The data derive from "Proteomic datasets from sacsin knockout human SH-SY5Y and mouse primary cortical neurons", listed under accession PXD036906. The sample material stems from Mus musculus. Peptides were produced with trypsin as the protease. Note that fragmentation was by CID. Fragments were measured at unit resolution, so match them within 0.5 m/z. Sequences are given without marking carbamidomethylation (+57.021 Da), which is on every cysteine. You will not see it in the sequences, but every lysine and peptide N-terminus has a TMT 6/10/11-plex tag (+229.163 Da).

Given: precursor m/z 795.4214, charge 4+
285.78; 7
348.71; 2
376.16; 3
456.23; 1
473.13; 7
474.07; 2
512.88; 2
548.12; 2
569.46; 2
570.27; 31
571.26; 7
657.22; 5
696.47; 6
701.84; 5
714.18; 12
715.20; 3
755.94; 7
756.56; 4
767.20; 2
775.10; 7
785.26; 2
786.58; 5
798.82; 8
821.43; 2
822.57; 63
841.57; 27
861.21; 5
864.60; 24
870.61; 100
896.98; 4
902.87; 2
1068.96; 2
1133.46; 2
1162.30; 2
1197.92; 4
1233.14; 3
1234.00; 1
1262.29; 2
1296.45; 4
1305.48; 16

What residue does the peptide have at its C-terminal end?
K (lysine).

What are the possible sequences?
VGEVCHITCKPEYAYGAAGSPPK
Match confidence: 0.99

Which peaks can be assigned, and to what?
285.78 = y3(2+), 376.16 = y1, 473.13 = y2, 474.07 = y2 13C, 512.88 = b7(2+), 570.27 = y3, 571.26 = y3 13C, 657.22 = y4, 714.18 = y5, 715.20 = y5 13C, 785.26 = y6, 798.82 = b17(3+), 822.57 = b18(3+), 841.57 = b19(3+), 861.21 = b11-18(2+), 864.60 = b20-18(3+) or b20-17(3+), 870.61 = b11(2+) or b20(3+), 1197.92 = b17(2+), 1233.14 = b18(2+), 1305.48 = b20(2+)

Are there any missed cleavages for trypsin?
No missed cleavages.

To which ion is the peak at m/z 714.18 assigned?
You are looking at y5 at m/z 714.18, which corresponds to the last 5 residues (GSPPK), charge 1+.

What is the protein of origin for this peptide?
Peptidyl-prolyl cis-trans isomerase FKBP4 (Fkbp4, P30416), residues 99 to 121.

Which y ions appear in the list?
y1, y2, y3, y4, y5 and y6.